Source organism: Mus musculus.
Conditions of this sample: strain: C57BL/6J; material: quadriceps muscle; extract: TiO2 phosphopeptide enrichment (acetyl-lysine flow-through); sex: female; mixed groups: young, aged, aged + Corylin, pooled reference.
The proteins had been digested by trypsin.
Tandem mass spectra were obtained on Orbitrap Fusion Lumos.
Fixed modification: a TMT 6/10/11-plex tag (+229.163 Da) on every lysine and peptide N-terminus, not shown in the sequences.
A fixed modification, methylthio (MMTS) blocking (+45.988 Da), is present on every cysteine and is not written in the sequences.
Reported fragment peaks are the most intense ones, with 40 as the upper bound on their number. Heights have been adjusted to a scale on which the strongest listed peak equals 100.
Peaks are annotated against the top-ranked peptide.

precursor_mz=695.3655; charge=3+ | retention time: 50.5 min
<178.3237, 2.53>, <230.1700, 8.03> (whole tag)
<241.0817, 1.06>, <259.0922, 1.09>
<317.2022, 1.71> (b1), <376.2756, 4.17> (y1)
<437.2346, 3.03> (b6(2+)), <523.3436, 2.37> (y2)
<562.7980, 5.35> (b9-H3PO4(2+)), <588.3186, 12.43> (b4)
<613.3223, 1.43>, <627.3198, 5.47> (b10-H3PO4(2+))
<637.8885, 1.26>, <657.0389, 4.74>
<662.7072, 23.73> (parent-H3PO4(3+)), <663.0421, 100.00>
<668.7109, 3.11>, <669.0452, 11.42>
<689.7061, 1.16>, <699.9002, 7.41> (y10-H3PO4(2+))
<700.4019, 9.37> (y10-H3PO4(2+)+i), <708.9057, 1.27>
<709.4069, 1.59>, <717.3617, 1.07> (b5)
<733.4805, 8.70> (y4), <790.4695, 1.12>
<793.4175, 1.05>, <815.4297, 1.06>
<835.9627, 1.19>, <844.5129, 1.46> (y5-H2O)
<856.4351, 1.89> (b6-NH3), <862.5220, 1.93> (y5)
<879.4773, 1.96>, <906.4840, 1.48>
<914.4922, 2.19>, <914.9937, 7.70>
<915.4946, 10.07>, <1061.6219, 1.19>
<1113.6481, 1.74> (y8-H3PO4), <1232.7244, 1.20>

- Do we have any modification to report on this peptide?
  Yes, as follows: phosphorylation on T9.

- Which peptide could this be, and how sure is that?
  SVGDERPAT(+79.97)EPLFK
Confidence: confident, 99%

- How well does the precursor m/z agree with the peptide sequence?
  Theoretical m/z = 695.3658, thus error = -0.5 ppm.

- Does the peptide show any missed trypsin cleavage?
  Count: 0.